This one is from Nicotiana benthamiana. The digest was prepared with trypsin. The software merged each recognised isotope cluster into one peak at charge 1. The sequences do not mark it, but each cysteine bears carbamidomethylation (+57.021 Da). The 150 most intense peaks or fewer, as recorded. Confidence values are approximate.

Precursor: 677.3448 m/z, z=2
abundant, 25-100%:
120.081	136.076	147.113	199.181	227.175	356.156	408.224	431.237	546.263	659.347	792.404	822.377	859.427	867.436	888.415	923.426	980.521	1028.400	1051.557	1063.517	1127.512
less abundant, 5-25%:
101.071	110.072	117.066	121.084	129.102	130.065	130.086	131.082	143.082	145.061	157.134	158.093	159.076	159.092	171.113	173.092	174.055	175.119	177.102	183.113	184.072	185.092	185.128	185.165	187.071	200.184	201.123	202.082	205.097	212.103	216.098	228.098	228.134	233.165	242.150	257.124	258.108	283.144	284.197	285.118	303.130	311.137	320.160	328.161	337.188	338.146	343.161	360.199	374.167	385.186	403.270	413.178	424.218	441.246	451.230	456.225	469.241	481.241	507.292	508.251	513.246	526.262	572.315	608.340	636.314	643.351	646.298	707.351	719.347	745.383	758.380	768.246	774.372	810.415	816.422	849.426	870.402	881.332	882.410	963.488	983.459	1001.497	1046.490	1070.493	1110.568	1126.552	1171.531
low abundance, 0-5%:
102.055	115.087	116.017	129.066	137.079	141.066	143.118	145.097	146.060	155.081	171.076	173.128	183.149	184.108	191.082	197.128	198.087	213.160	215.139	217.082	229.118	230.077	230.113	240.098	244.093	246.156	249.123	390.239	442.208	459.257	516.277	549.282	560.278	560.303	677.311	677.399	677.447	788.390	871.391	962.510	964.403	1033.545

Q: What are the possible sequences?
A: LLGFTDASNIM(ox)R
How sure: 0.99

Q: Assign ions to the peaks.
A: 120.081 -> imm(F); 121.084 -> imm(F) 13C; 158.093 -> y1-NH3; 175.119 -> y1; 199.181 -> a2; 200.184 -> a2 13C; 227.175 -> b2; 284.197 -> b3; 549.282 -> y4; 572.315 -> y5-CH4SO; 636.314 -> y5; 643.351 -> y6-CH4SO; 707.351 -> y6; 758.380 -> y7-CH4SO; 822.377 -> y7; 859.427 -> y8-CH4SO; 923.426 -> y8; 1063.517 -> y10-CH4SO; 1070.493 -> y9; 1127.512 -> y10

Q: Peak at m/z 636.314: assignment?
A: That peak, m/z 636.314, is y5: the last 5 residues (SNIMR), charge 1+.

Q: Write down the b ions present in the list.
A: b2 and b3.

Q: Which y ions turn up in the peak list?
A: y1, y4, y5, y6, y7, y8, y9 and y10.

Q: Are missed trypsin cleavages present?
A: None were missed.